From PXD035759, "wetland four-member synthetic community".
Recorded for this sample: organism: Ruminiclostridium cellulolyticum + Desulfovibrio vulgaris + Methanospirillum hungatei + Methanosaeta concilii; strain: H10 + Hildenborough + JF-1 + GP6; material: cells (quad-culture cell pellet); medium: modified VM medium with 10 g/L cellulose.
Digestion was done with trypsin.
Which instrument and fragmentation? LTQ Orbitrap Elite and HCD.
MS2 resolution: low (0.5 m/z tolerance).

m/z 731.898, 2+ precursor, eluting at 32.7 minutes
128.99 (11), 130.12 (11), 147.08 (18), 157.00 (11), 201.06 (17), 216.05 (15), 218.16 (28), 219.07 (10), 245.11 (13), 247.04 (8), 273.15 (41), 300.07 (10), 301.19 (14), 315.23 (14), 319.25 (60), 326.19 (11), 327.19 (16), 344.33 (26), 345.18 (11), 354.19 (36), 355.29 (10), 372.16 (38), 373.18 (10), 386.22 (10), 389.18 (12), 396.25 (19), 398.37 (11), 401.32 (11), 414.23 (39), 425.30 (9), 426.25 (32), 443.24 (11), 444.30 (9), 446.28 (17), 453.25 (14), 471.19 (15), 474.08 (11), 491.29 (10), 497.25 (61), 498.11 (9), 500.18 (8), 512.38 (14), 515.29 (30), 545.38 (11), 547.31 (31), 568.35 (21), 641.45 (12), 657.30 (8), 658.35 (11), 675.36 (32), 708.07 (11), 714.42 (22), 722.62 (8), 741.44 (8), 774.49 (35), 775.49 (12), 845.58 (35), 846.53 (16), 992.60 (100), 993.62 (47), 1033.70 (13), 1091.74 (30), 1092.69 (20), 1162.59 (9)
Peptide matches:
  VGSGAVFAVQTGEIK (0.99)
Elemental formula: C65H107N17O21; Monoisotopic mass: 1461.7827 Da; Matched intensity: 56%; Bond coverage: 11 of 14; Species: Ruminiclostridium cellulolyticum; Precursor neutral mass: 1461.781 Da; Termini: one end was not made by the enzyme
Marked peaks: 130.12 is y1-NH3, 147.08 is y1, 157.00 is b2, 216.05 is a3, 273.15 is a4, 301.19 is b4, 354.19 is b5-H2O, 355.29 is b5-H2O M+1, 372.16 is b5, 373.18 is b5 M+1, 389.18 is y3, 443.24 is a6, 446.28 is y4, 453.25 is b6-H2O, 471.19 is b6, 497.25 is y9²⁺, 547.31 is y5, 658.35 is y6-NH3, 675.36 is y6, 722.62 is parent-H2O²⁺, 774.49 is y7, 775.49 is y7 M+1, 845.58 is y8, 846.53 is y8 M+1, 992.60 is y9, 993.62 is y9 M+1, 1091.74 is y10, 1092.69 is y10 M+1, 1162.59 is y11